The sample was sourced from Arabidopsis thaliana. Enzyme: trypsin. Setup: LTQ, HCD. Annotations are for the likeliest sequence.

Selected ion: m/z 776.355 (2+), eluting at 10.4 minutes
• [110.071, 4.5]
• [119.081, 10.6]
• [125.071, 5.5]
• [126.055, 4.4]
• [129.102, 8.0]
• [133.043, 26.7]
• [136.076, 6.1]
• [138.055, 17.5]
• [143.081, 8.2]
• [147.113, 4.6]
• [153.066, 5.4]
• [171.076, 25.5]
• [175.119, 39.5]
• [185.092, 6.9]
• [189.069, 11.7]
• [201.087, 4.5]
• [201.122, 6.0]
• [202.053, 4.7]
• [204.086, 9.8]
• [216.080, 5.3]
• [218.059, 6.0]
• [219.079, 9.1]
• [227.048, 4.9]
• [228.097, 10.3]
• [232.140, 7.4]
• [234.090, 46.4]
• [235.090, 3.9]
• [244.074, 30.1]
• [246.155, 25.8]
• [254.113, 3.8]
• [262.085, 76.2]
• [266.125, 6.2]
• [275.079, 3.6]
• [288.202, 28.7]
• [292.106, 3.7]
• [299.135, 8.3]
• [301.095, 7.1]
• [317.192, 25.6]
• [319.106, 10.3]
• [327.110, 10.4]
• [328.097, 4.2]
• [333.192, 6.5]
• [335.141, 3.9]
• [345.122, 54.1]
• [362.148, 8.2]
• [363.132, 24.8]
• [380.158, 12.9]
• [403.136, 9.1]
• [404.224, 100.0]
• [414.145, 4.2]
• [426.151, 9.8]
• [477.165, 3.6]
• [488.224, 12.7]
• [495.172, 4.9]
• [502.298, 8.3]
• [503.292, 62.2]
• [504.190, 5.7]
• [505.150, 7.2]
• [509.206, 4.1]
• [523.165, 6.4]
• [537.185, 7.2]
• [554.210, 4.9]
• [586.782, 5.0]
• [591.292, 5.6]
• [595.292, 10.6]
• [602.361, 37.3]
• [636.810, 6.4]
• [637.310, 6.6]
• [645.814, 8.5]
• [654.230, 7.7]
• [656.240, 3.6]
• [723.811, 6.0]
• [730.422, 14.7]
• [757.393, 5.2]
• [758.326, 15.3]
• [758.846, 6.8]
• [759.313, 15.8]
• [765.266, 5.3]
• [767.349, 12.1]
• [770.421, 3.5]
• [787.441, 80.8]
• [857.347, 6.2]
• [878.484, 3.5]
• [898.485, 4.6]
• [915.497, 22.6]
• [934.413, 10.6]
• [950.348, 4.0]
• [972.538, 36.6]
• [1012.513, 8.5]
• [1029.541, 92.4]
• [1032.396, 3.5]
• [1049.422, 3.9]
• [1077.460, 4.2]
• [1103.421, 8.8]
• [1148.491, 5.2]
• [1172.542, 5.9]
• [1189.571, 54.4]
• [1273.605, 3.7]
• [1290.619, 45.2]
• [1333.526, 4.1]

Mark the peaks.
175.119 is y1 +R, 246.155 is y2 +A, 317.192 is y3 +A, 404.224 is y4 +S, 503.292 is y5 +V, 602.361 is y6 +V, 730.422 is y7 +Q, 787.441 is y8 +G, 915.497 is y9 +Q, 1029.541 is y11 +GG, 1189.571 is y12 +C[+57.0215], 595.292 is y12 2+, 1290.619 is y13 +T, 645.814 is y13 2+, 262.085 is b2 +C[+57.0215]T, 363.132 is b3 +T, 523.165 is b4 +C[+57.0215], 765.266 is b7 +GGQ, 950.348 is b9 +GQ, 1049.422 is b10 +V, 1148.491 is b11 +V, 770.421 is y8-NH3, 1012.513 is y11-NH3, 1172.542 is y12-NH3, 586.782 is y12-NH3 2+, 1273.605 is y13-NH3, 636.810 is y13-H2O 2+, 244.074 is b2-H2O, 345.122 is b3-H2O, 505.150 is b4-H2O, 1032.396 is b10-NH3, 133.043 is a1, 234.090 is a2, 335.141 is a3, 495.172 is a4, 767.349 is prec-H2O 2+, 143.081 is int(AA), 218.059 is int(C[+57.0215]G), 275.079 is int(C[+57.0215]GG), 301.095 is int(TC[+57.0215]G-H2O), 319.106 is int(TC[+57.0215]G), 403.136 is int(C[+57.0215]GGQ), 637.310 is y13-H2O 2+ iso1

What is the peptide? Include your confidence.
C[+57.0215]TTC[+57.0215]GGQGQVVSAAR, 99%

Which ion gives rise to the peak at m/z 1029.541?
Assignment for m/z 1029.541: y11, i.e. the last 11 residues (GGQGQVVSAAR), charge 1+.

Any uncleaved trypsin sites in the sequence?
There are none.

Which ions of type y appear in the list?
y1, y2, y3, y4, y5, y6, y7, y8, y9, y11, y12 and y13.